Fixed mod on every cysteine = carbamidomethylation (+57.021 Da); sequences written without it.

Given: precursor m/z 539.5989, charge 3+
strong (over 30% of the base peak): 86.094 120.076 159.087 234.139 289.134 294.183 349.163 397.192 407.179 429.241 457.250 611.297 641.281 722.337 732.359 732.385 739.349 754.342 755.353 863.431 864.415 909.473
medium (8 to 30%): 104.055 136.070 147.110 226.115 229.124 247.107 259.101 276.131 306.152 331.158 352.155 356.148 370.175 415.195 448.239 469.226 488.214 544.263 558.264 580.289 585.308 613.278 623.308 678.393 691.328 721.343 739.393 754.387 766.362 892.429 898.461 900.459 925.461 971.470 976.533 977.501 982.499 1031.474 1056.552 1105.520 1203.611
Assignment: LGDPEELMFQYFK
Match probability: 99%
Could also be: none
Modified residues: none
Formula: C76H109N15O22S
Theoretical neutral mass: 1615.7592 Da
Precursor mass error: +9.7 ppm
Protein: N-alpha-acetyltransferase 25, NatB auxiliary subunit (NAA25, Q14CX7)
Protein positions: 345-357
Species: Homo sapiens
Neutral mass: 1615.775 Da
Residues whose order the peaks leave open: L1-E5, L7-M8
Assignments: y1 = 147.110, y2 = 294.183, y3 = 457.250, y3++ = 229.124, y4 = 585.308, y5 = 732.359, y8 = 1105.520, b6 = 641.281, y8-H2O++ = 544.263, a6 = 613.278, internal-PEE = 356.148, internal-PEEL = 469.226, L/I immonium = 86.094, M immonium = 104.055

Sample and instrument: Taxon: Homo sapiens. Recorded for this sample: material: induced pluripotent stem cells; strain: 32R1-P32. The enzyme used for digestion was trypsin. The spectra were recorded on TripleTOF 5600.